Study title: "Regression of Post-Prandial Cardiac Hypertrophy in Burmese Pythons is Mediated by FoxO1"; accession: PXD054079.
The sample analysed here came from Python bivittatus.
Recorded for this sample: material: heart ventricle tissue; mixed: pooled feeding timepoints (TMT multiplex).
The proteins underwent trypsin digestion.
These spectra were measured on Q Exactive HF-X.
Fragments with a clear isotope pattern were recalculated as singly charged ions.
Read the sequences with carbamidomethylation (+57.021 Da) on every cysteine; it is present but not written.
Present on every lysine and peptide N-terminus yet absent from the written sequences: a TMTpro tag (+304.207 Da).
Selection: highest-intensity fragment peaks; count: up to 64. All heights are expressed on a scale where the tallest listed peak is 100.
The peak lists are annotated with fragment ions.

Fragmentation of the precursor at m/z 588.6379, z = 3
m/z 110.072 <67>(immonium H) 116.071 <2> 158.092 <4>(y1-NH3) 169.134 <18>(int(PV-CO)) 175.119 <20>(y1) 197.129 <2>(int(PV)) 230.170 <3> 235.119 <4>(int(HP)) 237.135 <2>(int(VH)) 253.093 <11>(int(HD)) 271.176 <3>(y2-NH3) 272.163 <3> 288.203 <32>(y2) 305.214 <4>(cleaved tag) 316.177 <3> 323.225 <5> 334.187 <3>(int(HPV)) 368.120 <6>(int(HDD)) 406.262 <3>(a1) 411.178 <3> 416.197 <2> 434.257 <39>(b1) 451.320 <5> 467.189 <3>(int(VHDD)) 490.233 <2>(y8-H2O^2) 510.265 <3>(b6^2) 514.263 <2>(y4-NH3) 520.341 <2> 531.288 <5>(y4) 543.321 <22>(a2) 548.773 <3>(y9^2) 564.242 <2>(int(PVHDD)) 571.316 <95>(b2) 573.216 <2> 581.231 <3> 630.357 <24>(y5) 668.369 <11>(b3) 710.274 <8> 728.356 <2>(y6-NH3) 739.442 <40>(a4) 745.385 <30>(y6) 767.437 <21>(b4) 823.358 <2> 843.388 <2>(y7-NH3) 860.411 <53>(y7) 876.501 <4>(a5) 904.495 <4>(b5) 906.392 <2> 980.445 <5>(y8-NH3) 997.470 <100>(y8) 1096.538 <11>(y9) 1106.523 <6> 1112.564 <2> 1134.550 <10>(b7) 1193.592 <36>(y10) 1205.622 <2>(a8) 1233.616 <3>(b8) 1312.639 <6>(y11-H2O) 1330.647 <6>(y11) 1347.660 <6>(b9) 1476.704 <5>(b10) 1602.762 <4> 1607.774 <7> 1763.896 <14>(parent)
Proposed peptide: EHPVHDDVNEIR
Reliability: confident
Runners-up: nothing close
Modified residues: only the fixed ones; Formula: C69[13C]7H119N21[15N]2O25; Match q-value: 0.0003; From protein: Protein Niban (FAM129A, A0A9F2R2V3); Residues: 701-712; Taxon: Python bivittatus; Stretches of unproven order: none